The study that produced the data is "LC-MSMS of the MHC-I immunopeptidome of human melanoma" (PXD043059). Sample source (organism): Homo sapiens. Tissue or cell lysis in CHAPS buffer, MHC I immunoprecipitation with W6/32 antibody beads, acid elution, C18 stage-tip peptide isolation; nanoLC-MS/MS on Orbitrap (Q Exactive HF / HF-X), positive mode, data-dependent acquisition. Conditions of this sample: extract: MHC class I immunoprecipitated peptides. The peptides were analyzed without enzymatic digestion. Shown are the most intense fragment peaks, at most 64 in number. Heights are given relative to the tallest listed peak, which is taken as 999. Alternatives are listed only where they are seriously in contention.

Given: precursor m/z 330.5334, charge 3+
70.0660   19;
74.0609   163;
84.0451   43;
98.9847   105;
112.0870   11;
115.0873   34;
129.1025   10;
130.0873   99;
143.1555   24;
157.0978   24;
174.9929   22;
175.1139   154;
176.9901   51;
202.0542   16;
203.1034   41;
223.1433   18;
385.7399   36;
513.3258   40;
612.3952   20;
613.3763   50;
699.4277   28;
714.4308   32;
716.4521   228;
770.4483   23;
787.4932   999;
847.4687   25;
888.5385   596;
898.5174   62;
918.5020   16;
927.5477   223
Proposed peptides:
1) TTASVARKR (90%)
Elemental formula: C40H76N16O13
Calculated monoisotopic mass: 988.5778 Da
Error: +0.6 ppm
Share of listed intensity explained: 68%
Backbone bonds with an ion: 3 of 8
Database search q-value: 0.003
Protein match: Abnormal spindle-like microcephaly-associated protein (ASPM, Q8IZT6)
Protein's organism: Homo sapiens
Fragment annotation:
787.4932 → y7
888.5385 → y8
716.4521 → y6
74.0609 → a1
203.1034 → b2
513.3258 → y4-NH3
385.7399 → y7-NH3++
699.4277 → y6-NH3
770.4483 → y7-NH3
612.3952 → y5-NH3
112.0870 → imm. R-NH3